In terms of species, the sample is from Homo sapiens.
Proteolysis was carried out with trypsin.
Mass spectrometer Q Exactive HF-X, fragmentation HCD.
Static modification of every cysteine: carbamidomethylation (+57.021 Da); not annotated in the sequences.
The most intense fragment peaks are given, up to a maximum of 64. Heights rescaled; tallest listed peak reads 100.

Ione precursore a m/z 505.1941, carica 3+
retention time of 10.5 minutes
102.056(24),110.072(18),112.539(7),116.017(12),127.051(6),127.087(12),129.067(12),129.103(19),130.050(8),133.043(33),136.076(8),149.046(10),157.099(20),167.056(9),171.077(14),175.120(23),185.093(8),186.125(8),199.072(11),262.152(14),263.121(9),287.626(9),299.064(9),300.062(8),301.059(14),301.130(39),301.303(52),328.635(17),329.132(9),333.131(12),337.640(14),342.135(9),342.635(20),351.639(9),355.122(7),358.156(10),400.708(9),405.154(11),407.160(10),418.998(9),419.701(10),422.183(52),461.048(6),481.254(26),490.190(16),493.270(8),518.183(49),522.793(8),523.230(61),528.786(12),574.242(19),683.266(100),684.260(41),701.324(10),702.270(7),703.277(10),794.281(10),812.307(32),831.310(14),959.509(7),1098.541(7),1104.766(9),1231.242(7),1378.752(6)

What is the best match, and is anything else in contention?
YHGCPSECTCSR (high)

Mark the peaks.
102.056,imm E
110.072,imm H
133.043,imm C(cam)
136.076,imm Y
157.099,int. PS-CO
175.120,y1
185.093,int. PS
262.152,y2
301.130,b2
333.131,y5-H2O++
342.135,y5++
342.635,b6-H2O++
351.639,b6++
355.122,int. HGC
358.156,b3
405.154,y3-NH3
422.183,y3
490.190,y8-NH3++
518.183,b4
523.230,y4
683.266,y5
684.260,b6-H2O
702.270,b6
812.307,y6
831.310,b7

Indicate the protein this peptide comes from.
Leucine-rich repeat-containing protein 15 (LRRC15, Q8TF66), residues 22 to 33.

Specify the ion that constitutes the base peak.
The annotation at m/z 683.266 is y5, which stands for the last 5 residues (CTCSR), charge 1+.